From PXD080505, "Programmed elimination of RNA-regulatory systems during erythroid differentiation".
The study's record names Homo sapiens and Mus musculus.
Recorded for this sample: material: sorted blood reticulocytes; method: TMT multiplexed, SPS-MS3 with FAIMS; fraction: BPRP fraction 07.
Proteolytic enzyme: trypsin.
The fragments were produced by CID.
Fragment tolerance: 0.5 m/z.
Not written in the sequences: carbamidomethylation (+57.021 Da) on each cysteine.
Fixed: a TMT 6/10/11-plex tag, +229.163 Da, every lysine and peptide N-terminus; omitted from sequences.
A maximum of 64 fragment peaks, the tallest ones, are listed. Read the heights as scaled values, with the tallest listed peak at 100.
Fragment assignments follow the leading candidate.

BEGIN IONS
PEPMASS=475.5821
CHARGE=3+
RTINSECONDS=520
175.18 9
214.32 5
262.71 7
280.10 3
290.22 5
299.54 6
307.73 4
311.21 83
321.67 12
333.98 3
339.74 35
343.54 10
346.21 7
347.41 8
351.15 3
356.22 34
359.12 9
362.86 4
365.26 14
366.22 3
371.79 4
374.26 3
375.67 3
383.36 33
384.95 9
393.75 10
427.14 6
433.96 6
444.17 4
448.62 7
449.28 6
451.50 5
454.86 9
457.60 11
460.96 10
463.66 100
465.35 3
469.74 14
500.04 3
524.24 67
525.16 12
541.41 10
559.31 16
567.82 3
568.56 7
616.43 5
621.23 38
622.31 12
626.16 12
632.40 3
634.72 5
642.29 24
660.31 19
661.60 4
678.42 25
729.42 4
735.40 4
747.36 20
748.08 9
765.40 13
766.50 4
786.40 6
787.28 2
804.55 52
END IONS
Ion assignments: 175.18 (y1 +R), 290.22 (y2 +D), 427.14 (y3 +H), 524.24 (y4 +P), 621.23 (y5 +P), 311.21 (y5++), 678.42 (y6 +G), 339.74 (y6++), 765.40 (y7 +S), 383.36 (y7++), 356.22 (y10+++ +LST), 359.12 (b1 +E), 559.31 (b3 +LS), 660.31 (b4 +T), 747.36 (b5 +S), 804.55 (b6 +G), 626.16 (b10++), 541.41 (b3-H2O), 642.29 (b4-H2O), 365.26 (b5-H2O++), 393.75 (b6-H2O++), 469.74 (precursor-H2O+++), 525.16 (y4 13C), 622.31 (y5 13C), 766.50 (y7 13C)
Top hit: ELSTSGPPHDR, almost certain, 99%
Elemental formula: C57[13C]4H98N17[15N]O21
Calculated monoisotopic mass: 1423.7258 Da
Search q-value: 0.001
Protein: Interferon-induced, double-stranded RNA-activated protein kinase (Eif2ak2, Q03963)
Organism: Mus musculus
Neutral mass: 1423.724 Da